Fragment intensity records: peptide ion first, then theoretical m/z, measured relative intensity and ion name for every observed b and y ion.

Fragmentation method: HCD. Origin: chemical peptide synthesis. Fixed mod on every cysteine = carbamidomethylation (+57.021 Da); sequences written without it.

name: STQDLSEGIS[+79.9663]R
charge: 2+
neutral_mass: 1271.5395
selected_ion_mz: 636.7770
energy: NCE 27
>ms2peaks
175.119   120 y1
189.087   290 b2
317.146   90 b3
342.117   100 y2
432.173   569 b4
512.223   360 y4
542.737   220 y9^2
545.257   260 b5
593.261   70 y10^2
641.265   140 y5
728.297   999 y6
841.382   420 y7
931.437   70 b9
956.408   589 y8
1084.467   110 y9

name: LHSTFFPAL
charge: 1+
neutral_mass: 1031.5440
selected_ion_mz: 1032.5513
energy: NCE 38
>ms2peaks
203.139   30 y2
251.150   999 b2
300.192   170 y3
338.182   220 b3
439.230   60 b4
447.260   30 y4
586.298   60 b5
733.367   20 b6

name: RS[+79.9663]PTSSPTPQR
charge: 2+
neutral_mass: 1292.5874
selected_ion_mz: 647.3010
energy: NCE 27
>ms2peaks
175.119   120 y1
324.107   929 b2
400.230   120 y3
522.207   30 b4
609.239   30 b5
685.363   200 y6
696.271   30 b6
772.395   120 y7
894.372   100 b8
970.495   999 y9
1119.483   120 b10
1137.494   30 y10

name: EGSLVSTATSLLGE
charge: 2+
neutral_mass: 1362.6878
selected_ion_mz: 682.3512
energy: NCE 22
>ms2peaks
148.060   280 y1
187.071   130 b2
205.082   999 y2
274.103   30 b3
318.166   400 y3
387.187   90 b4
431.250   80 y4
486.256   250 b5
518.282   130 y5
573.288   60 b6
619.330   170 y6
690.367   120 y7
745.373   90 b8
791.415   60 y8
846.420   80 b9
878.447   230 y9
933.452   80 b10
977.515   40 y10
1046.536   220 b11
1159.620   300 b12
1216.642   50 b13

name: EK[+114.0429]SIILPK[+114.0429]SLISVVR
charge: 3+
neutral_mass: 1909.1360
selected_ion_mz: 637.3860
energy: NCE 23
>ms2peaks
175.119   20 y1
274.187   10 y2
372.188   30 b2
373.256   10 y3
460.288   90 y4
556.843   999 y9^2
569.335   50 b8^2
572.304   10 b4
573.372   110 y5
612.851   20 b9^2
613.385   190 y10^2
669.393   30 b10^2
669.927   30 y11^2
685.388   100 b5
686.456   50 y6
725.935   20 b11^2
769.985   60 y13^2
773.488   150 y7
798.472   270 b6
1015.626   10 y8
1112.679   70 y9

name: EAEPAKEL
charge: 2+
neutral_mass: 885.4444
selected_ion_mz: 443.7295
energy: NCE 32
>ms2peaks
132.102   180 y1
201.087   330 b2
261.145   40 y2
279.168   679 y5^2
330.130   30 b3
389.239   529 y3
460.277   270 y4
557.329   999 y5
686.372   50 y6
757.409   30 y7

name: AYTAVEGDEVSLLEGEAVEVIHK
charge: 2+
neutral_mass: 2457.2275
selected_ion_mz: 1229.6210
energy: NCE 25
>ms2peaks
284.172   460 y2
397.256   380 y3
407.193   500 b4
506.261   400 b5
625.367   410 y5
795.472   280 y7
936.395   480 b9
981.536   609 y9
1035.463   400 b10
1062.047   509 y20^2
1110.579   609 y10
1112.571   260 y21^2
1223.663   629 y11
1336.747   440 y12
1423.779   999 y13
1522.848   260 y14
1651.890   220 y15
1823.938   649 y17
1952.981   370 y18

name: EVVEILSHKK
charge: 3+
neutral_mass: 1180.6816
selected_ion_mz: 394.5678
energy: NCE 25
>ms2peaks
147.113   70 y1
229.118   320 b2
250.153   130 y4^2
275.208   50 y2
306.695   160 y5^2
363.237   330 y6^2
412.267   50 y3
427.758   649 y7^2
457.229   70 b4
477.293   999 y8^2
499.299   260 y4
526.827   30 y9^2
570.313   90 b5
612.383   290 y5
683.397   80 b6
725.467   200 y6
854.509   70 y7

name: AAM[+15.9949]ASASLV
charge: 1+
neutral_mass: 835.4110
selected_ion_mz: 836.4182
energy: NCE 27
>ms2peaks
231.170   42 y2
290.117   830 b3
318.202   56 y3
361.154   689 b4
389.239   28 y4
448.186   957 b5
476.271   98 y5
519.223   900 b6
547.309   127 y6
606.255   999 b7
694.344   127 y7
719.339   591 b8

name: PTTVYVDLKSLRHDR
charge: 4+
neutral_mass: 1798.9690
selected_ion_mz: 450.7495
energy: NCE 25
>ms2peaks
175.119   105 y1
199.108   158 b2
342.205   999 y8^3
380.548   53 y9^3
392.215   263 y6^2
399.224   158 b4
413.570   53 y10^3
456.262   263 y7^2
467.925   210 y11^3
500.948   210 y12^3
512.804   210 y8^2
534.630   473 y13^3
562.287   263 b5
568.313   421 y14^3
570.318   736 y9^2
619.852   315 y10^2
701.383   683 y11^2
750.918   210 y12^2
776.383   105 b7

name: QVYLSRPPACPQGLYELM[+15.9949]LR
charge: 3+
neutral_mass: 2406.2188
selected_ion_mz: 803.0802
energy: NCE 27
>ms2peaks
175.119   71 y1
228.134   428 b2
391.198   71 b3
420.718   18 y6^2
435.238   36 y3
504.282   36 b4
548.323   107 y4
618.326   446 y10^2
677.365   125 y5
698.342   71 y11^2
699.353   54 b12^2
747.415   107 b6
830.913   285 y14^2
840.428   285 y6
908.964   107 y15^2
952.479   357 y16^2
1009.022   321 y17^2
1010.534   500 y8
1012.557   71 b9
1090.553   999 y18^2
1138.593   36 y9
1172.588   125 b10
1235.645   214 y10